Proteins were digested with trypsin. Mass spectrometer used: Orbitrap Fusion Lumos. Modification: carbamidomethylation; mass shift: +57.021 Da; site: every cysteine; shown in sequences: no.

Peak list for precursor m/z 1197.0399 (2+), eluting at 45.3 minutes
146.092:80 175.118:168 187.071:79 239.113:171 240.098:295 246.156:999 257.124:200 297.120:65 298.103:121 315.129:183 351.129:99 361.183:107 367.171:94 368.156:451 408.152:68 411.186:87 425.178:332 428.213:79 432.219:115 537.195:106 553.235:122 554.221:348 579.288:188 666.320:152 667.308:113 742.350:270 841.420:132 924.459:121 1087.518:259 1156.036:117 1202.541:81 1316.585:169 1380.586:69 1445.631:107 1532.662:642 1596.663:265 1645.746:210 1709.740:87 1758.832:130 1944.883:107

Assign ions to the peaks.
- y2, 246.16
- y13-CH4SO, 1532.66
- b3-NH3, 368.16
- b5-NH3, 554.22
- b4-NH3, 425.18
- b2-NH3, 240.10
- y6, 742.35
- y13, 1596.66
- y9-CH4SO, 1087.52
- y14-CH4SO, 1645.75
- b2, 257.12
- y5, 579.29
- int(QGE), 315.13
- b2-H2O, 239.11
- y11-CH4SO, 1316.59
- y1, 175.12
- b6-H2O, 666.32
- y7, 841.42
- y15-CH4SO, 1758.83
- b5-H2O, 553.24
- y8-CH4SO, 924.46
- y4, 432.22
- b6-NH3, 667.31
- y12-CH4SO, 1445.63
- y17-CH4SO, 1944.88
- y3, 361.18
- b3-H2O, 367.17
- y14, 1709.74
- y10-CH4SO, 1202.54
- int(QGEL), 428.21
- int(GE), 187.07
- y11, 1380.59
- int(QGE-H2O), 297.12

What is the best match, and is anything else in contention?
QQQGELISENDYM[Oxidation]VYFADAR [99%]

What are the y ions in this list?
y1, y2, y3, y4, y5, y6, y7, y11, y13 and y14.

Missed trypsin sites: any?
No.

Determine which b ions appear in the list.
b2.